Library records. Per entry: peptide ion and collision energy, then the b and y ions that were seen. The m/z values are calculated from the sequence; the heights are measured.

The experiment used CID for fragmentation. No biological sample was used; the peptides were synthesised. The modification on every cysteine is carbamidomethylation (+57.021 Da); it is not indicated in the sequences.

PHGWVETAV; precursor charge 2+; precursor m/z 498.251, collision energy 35
• 189.123 → 12 [y2]
• 235.119 → 3 [b2]
• 290.171 → 12 [y3]
• 353.669 → 7 [b6++]
• 404.193 → 20 [b7++]
• 419.214 → 19 [y4]
• 439.711 → 100 [b8++]
• 478.220 → 7 [b4]
• 518.282 → 3 [y5]
• 577.288 → 27 [b5]
• 706.331 → 31 [b6]
• 807.378 → 27 [b7]
• 878.416 → 46 [b8]

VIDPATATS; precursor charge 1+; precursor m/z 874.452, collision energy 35
• 496.277 → 9 [b5]
• 547.272 → 46 [y6]
• 597.324 → 19 [b6]
• 662.299 → 25 [y7]
• 668.361 → 100 [b7]
• 769.409 → 77 [b8]
• 775.383 → 3 [y8]

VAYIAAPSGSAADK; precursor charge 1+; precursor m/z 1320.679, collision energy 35
• 518.297 → 2 [b5]
• 548.267 → 5 [y6]
• 589.334 → 4 [b6]
• 635.299 → 3 [y7]
• 732.352 → 100 [y8]
• 803.389 → 37 [y9]
• 830.441 → 1 [b9]
• 874.427 → 25 [y10]
• 917.473 → 2 [b10]
• 987.511 → 13 [y11]
• 988.510 → 4 [b11]
• 1059.547 → 4 [b12]
• 1150.574 → 13 [y12]
• 1174.574 → 6 [b13]
• 1221.611 → 2 [y13]

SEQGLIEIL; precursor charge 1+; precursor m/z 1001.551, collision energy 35
• 487.313 → 2 [y4]
• 515.246 → 6 [b5]
• 600.397 → 2 [y5]
• 628.330 → 19 [b6]
• 657.418 → 1 [y6]
• 757.373 → 39 [b7]
• 785.477 → 7 [y7]
• 870.457 → 100 [b8]

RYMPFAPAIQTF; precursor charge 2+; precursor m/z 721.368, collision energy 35
• 267.134 → 13 [y2]
• 320.172 → 3 [b2]
• 395.193 → 8 [y3]
• 432.215 → 1 [b7++]
• 451.212 → 21 [b3]
• 467.734 → 3 [b8++]
• 508.277 → 3 [y4]
• 524.276 → 9 [b9++]
• 548.265 → 1 [b4]
• 579.314 → 3 [y5]
• 588.305 → 9 [b10++]
• 638.829 → 100 [b11++]
• 676.366 → 85 [y6]
• 695.333 → 19 [b5]
• 747.404 → 14 [y7]
• 766.370 → 89 [b6]
• 863.423 → 1 [b7]
• 894.472 → 2 [y8]
• 934.460 → 10 [b8]
• 991.525 → 18 [y9]
• 1047.544 → 28 [b9]
• 1175.603 → 23 [b10]
• 1276.651 → 2 [b11]

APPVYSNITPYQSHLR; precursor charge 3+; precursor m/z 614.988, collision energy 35
• 450.738 → 4 [y7++]
• 501.262 → 3 [y8++]
• 528.282 → 1 [b5]
• 658.341 → 3 [y11++]
• 739.873 → 8 [y12++]
• 789.407 → 4 [y13++]
• 837.934 → 100 [y14++]
• 842.441 → 2 [b8]
• 900.469 → 7 [y7]
• 943.488 → 2 [b9]
• 1001.516 → 2 [y8]

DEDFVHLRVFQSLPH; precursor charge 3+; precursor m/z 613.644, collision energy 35
• 227.126 → 1 [y4++]
• 245.077 → 11 [b2]
• 253.130 → 32 [y2]
• 360.104 → 26 [b3]
• 366.214 → 2 [y3]
• 453.246 → 7 [y4]
• 492.275 → 25 [y8++]
• 506.746 → 12 [b8++]
• 507.172 → 23 [b4]
• 548.817 → 41 [y9++]
• 556.280 → 15 [b9++]
• 581.304 → 9 [y5]
• 606.241 → 4 [b5]
• 617.346 → 4 [y10++]
• 629.814 → 4 [b10++]
• 666.880 → 59 [y11++]
• 693.844 → 17 [b11++]
• 728.373 → 40 [y6]
• 737.360 → 33 [b12++]
• 740.415 → 45 [y12++]
• 743.299 → 14 [b6]
• 793.902 → 41 [b13++]
• 797.928 → 100 [y13++]
• 827.441 → 7 [y7]
• 842.428 → 19 [b14++]
• 856.384 → 10 [b7]
• 862.449 → 2 [y14++]
• 983.542 → 5 [y8]
• 1111.553 → 2 [b9]